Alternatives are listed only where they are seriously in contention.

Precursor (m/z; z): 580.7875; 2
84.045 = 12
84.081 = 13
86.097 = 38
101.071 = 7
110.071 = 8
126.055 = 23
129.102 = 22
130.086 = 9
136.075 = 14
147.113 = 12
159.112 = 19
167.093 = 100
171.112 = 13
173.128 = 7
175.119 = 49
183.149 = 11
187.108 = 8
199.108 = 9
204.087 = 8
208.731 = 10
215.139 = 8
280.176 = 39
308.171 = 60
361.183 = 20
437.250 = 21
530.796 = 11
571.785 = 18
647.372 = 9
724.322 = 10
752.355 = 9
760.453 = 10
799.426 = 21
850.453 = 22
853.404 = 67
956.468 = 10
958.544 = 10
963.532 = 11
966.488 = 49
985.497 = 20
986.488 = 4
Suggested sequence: H[Carbamidomethyl]LTAEDVYR - medium, 80% or [Carbamidomethyl]-HLTAEDVYR - very low, 5%
The doubt is over which residue is modified.
Annotation (first sequence): 175.119 is y1+ | 437.250 is y3+ | 752.355 is y6+ | 853.404 is y7+ | 966.488 is y8+ | 308.171 is b2+ | 724.322 is b6+ | 167.093 is a1+ | 280.176 is a2+ | 571.785 is precursor-H2O++ | 215.139 is int(LT) | 84.045 is immonium E-H2O | 86.097 is immonium L/I | 110.071 is immonium H | 136.075 is immonium Y

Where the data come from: Sampled organism(s): Burkholderia sp. H5.7(2011). The sample: strain: SRS-46; genome: SAMN08567954; material: cells; treatment: uranyl nitrate; dose: 1000 µM uranium; time: 1 day; medium: 4 M medium with 0.04% yeast extract. The protein sample was treated with trypsin for digestion. Instrument = Q Exactive.